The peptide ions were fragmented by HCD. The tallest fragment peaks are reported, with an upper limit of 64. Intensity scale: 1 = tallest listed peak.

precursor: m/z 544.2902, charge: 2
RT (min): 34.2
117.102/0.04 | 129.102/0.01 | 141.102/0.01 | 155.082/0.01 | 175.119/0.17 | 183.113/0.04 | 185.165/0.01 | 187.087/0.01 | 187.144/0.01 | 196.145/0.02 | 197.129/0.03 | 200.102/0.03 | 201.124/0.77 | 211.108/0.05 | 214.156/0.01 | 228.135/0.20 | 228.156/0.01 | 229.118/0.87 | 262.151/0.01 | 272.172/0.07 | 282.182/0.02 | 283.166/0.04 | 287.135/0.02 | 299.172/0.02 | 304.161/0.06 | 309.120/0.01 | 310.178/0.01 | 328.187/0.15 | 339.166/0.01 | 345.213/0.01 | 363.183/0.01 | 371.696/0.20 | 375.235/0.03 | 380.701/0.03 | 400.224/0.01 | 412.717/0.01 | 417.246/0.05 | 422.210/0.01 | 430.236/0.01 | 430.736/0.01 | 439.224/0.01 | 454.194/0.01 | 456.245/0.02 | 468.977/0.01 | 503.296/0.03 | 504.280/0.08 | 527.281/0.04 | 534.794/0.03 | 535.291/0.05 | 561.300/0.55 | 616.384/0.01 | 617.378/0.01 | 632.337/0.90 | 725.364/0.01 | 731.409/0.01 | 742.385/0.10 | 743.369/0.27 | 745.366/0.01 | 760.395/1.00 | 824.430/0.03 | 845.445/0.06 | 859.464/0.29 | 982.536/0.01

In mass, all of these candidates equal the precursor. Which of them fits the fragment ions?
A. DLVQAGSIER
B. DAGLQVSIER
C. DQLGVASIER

The answer is A. Matched fragment ions of the b and y series: 14 for A, 5 for B and 5 for C.

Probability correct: 0.99
Peaks accounted for: 175.12 [y1 +R]; 304.16 [y2 +E]; 417.25 [y3 +I]; 504.28 [y4 +S]; 561.30 [y5 +G]; 632.34 [y6 +A]; 760.40 [y7 +Q]; 380.70 [y7(2+)]; 859.46 [y8 +V]; 430.24 [y8(2+)]; 229.12 [b2 +DL]; 328.19 [b3 +V]; 456.25 [b4 +Q]; 527.28 [b5 +A]; 287.14 [y2-NH3]; 742.39 [y7-H2O]; 743.37 [y7-NH3]; 371.70 [y7-H2O(2+)]; 211.11 [b2-H2O]; 310.18 [b3-H2O]; 201.12 [a2]; 535.29 [parent-H2O(2+)]; 200.10 [int. QA]; 228.14 [int. VQ]; 299.17 [int. VQA]; 430.74 [y8(2+) 13C]